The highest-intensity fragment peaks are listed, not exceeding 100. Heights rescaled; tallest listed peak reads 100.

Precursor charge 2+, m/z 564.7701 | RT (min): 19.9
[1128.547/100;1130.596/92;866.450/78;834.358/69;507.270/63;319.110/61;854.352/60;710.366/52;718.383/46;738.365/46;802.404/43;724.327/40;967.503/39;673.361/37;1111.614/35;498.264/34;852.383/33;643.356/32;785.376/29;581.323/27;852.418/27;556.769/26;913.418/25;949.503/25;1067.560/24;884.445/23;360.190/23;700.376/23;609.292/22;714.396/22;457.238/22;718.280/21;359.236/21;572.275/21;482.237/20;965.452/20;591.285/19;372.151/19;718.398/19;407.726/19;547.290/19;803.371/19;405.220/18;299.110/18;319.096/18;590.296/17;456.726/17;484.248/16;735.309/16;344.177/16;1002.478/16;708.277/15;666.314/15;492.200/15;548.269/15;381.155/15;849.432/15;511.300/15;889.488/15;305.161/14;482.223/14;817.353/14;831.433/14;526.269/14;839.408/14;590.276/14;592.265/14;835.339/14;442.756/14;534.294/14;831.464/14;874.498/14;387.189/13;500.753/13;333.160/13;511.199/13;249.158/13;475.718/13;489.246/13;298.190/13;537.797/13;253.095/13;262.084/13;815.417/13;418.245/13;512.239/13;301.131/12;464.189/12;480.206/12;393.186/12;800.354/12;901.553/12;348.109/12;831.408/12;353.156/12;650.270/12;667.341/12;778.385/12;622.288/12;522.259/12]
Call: YIQDQHPEV
Reliability: 55%
Also possible: other 45%
Precursor neutral mass: 1127.526 Da
Fragment assignments: 344.177 is y3 | 609.292 is y5 | 724.327 is y6 | 852.383 is y7 | 965.452 is y8 | 405.220 is b3 | 393.186 is b6 2+ | 591.285 is y5-H2O | 592.265 is y5-NH3 | 834.358 is y7-H2O | 249.158 is a2

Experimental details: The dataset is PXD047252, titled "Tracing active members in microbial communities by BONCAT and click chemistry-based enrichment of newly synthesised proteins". The study's record names Saccharomyces cerevisiae and Escherichia coli str. K-12 substr. W3110. The study develops a workflow to enrich newly synthesised proteins labelled by BONCAT (azidohomoalanine) using click chemistry and streptavidin affinity capture for metaproteomics. It was tested on a mixture of AHA-labelled E. coli shifted from glucose to lactose and unlabelled yeast. It was then applied to a laboratory biogas reactor community shifted from glucose to ethanol. Experimental condition: extract: newly synthesised protein eluate (amino acid-blocked streptavidin beads). Digestion protease: trypsin. What were the spectra measured on? Bruker Daltonics timsTOF series.